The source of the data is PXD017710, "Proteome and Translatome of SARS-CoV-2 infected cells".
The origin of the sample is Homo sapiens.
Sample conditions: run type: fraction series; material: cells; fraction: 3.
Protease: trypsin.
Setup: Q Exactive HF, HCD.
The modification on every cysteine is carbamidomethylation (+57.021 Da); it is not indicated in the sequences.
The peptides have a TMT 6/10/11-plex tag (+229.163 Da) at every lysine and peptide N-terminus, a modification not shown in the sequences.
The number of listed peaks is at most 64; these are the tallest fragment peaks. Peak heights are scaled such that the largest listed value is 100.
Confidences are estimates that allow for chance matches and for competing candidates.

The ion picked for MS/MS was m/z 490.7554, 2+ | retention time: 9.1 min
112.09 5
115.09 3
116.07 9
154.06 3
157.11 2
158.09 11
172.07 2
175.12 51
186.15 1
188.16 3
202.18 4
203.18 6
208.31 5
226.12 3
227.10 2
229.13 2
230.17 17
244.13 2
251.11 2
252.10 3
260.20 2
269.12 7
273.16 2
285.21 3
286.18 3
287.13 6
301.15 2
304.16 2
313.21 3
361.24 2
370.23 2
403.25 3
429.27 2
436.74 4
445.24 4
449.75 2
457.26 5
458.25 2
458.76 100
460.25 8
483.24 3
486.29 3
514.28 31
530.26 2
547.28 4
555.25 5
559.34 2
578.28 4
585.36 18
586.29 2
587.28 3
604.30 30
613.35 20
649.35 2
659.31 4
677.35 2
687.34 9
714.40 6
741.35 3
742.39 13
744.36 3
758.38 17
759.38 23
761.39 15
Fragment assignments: y1 175.12, y2 304.16, y4 460.25, y5 547.28, y6 604.30, b4 578.28, b5 677.35, y1-18 157.11, y1-17 158.09, y2-17 287.13, y5-17 530.26, y6-18 586.29, y6-17 587.28, b2-64 370.23, b3-64 457.26, b4-64 514.28, b5-64 613.35, b6-64 742.39, a5 649.35, precursor-64^2+ 458.76, int SGV-18 226.12, int SGV 244.13, int GSGV 301.15, imm(R-17) 112.09, intact tag 230.17
Peptide: M[+15.9949]GSGVER, probability 99%
Mods: oxidation on M1
Molecular formula: C36[13C]4H70N11[15N]O14S
Theoretical neutral mass: 979.4960 Da
Backbone bonds with an ion: 6 of 6
Species: Homo sapiens
Measured neutral mass: 979.496 Da
Stretches of unproven order: none